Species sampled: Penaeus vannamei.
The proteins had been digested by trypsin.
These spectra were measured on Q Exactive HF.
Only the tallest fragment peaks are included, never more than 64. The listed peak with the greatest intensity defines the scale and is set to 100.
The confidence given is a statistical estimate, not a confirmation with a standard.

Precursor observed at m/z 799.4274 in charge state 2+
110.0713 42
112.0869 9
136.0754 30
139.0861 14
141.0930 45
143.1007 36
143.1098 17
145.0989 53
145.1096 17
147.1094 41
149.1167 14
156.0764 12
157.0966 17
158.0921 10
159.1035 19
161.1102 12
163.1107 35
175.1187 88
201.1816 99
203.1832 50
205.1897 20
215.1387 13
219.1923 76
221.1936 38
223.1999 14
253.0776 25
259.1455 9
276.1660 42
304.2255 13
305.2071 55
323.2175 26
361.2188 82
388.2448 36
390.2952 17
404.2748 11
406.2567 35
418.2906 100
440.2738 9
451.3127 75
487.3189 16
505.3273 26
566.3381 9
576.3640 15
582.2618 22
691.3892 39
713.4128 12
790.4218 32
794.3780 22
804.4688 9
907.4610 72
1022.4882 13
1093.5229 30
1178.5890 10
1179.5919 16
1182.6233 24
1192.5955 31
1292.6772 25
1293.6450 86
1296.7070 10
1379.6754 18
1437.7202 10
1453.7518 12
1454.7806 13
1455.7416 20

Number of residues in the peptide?
Peptide length = 12 residues.

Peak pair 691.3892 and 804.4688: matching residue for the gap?
The gap amounts to 113.0796; the matching residue is leucine or isoleucine (L/I) at residue mass 113.0841.

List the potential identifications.
* [iTRAQ8plex]-TVADIGNFDSVR - very strong

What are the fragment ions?
| m/z | ion |
|---|---|
| 175.1187 | y1+ |
| 361.2188 | y3+ |
| 794.3780 | y7+ |
| 907.4610 | y8+ |
| 1022.4882 | y9+ |
| 1093.5229 | y10+ |
| 1192.5955 | y11+ |
| 406.2567 | b1+ |
| 505.3273 | b2+ |
| 576.3640 | b3+ |
| 691.3892 | b4+ |
| 804.4688 | b5+ |
| 158.0921 | y1-NH3+ |
| 487.3189 | b2-H2O+ |
| 790.4218 | precursor-H2O++ |
| 112.0869 | imm R-NH3 |

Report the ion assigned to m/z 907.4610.
m/z: 907.4610 | Ion: y8+ | Description: the last 8 residues (IGNFDSVR), charge 1+

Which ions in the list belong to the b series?
b1, b2, b3, b4 and b5.

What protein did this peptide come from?
Poly [ADP-ribose] polymerase (C7M84_011317, A0A3R7NYK6), residues 23 to 34.